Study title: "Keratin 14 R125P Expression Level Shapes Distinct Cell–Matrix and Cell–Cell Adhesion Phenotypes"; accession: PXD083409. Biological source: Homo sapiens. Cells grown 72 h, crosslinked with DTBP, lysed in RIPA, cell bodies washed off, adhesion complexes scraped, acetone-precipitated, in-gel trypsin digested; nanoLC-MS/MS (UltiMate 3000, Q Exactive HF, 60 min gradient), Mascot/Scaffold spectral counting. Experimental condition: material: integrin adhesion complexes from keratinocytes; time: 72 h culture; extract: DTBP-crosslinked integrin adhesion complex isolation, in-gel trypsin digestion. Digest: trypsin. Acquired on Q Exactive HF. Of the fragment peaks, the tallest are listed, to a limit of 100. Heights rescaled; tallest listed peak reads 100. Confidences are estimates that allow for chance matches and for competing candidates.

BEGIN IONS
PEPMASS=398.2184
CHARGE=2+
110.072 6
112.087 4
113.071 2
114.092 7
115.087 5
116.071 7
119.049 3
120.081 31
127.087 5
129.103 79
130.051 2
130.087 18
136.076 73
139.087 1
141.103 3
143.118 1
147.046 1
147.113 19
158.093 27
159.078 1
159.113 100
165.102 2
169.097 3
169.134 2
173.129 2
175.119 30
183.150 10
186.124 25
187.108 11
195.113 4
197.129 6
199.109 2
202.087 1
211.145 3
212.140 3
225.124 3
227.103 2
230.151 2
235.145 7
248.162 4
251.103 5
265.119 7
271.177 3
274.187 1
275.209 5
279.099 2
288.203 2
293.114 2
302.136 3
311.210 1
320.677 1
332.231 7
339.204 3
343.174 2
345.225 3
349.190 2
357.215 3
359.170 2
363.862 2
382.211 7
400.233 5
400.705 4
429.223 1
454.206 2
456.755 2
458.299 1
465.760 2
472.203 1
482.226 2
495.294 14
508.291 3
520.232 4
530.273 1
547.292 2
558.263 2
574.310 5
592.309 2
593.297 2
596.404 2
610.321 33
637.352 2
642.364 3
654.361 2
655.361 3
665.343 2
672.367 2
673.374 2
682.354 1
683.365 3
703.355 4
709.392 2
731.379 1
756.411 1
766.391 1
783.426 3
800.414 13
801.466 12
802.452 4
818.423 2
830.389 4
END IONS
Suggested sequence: LSLDYGK [90%]
Mods: none | Calculated monoisotopic mass: 794.4174 Da | Intensity explained: 32% | Bond coverage: 4 of 6 | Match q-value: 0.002 | Order taken from the database: S2-L3, D4-Y5
Assigned peaks:
y1-H2O 129.103
y1-NH3 130.087
imm. Y 136.076
y1 147.113
a2 173.129
y2-H2O 186.124
y2-NH3 187.108
y3-H2O 349.190
y4 482.226
b5 592.309
y6 682.354